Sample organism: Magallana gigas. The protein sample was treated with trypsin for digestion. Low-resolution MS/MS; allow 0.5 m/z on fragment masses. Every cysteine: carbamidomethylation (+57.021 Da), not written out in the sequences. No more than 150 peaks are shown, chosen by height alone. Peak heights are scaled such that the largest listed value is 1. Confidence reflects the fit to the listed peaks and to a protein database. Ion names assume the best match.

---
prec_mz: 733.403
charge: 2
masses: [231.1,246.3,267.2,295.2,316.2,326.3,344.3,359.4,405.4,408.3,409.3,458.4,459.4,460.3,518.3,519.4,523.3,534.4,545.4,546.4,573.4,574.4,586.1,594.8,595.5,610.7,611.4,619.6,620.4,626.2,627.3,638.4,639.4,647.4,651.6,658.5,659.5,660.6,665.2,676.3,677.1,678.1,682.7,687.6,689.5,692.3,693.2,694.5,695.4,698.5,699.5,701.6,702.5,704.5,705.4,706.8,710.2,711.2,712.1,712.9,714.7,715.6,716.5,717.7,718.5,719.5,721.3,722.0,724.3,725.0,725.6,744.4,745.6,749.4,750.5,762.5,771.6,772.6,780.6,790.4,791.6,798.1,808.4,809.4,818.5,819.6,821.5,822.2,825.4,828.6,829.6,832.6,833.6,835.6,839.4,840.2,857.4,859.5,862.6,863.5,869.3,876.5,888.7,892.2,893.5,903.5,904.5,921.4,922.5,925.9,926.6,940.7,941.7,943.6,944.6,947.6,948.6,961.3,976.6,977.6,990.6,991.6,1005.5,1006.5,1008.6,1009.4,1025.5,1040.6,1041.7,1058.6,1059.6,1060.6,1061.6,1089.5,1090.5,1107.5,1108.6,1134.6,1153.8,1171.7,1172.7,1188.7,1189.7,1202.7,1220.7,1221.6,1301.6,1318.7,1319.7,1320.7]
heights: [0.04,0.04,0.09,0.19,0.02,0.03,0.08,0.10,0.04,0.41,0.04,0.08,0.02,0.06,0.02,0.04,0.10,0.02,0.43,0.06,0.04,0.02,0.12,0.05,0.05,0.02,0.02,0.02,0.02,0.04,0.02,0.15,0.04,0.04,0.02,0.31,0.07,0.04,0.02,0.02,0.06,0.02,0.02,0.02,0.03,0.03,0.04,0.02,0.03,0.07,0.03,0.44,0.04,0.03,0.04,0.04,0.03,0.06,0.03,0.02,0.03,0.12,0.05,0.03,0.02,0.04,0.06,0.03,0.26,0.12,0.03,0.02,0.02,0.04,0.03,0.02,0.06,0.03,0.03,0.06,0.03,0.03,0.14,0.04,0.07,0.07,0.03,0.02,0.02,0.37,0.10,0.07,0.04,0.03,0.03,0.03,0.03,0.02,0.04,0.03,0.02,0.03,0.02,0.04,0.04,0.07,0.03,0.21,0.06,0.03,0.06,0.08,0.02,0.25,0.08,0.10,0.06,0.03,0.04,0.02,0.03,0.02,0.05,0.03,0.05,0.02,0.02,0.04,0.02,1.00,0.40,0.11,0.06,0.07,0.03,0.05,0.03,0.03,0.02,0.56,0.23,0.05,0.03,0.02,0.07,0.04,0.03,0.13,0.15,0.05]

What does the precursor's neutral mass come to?
1464.791 Da, the result of (m/z minus 1.00728) times 2.

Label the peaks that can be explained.
246.3	y2
267.2	a2
295.2	b2
359.4	y3
408.3	b3
409.3	b3 M+1
458.4	y4
459.4	y4 M+1
523.3	b4
545.4	y5
546.4	y5 M+1
620.4	b5-18
638.4	b5
639.4	b5 M+1
658.5	y6
659.5	y6 M+1
695.4	b6
724.3	precursor-18^2+
771.6	y7
772.6	y7 M+1
790.4	b7-18
791.6	b7-18 M+1
808.4	b7
809.4	b7 M+1
828.6	y8
829.6	y8 M+1
903.5	b8-18
904.5	b8-18 M+1
921.4	b8
922.5	b8 M+1
926.6	y9-17
943.6	y9
944.6	y9 M+1
1008.6	b9
1009.4	b9 M+1
1058.6	y10
1059.6	y10 M+1
1153.8	y11-18
1171.7	y11
1172.7	y11 M+1
1202.7	b11-18
1220.7	b11
1221.6	b11 M+1
1318.7	y12
1319.7	b12
1320.7	b12 M+1

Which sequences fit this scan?
M[+15.9949]FIDDGLISVIVK (99%)

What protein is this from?
Pyruvate kinase (A0A8W8NSF6), residues 325 to 337 (not unique: other genes encoding it, 4).

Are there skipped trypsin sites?
No, none.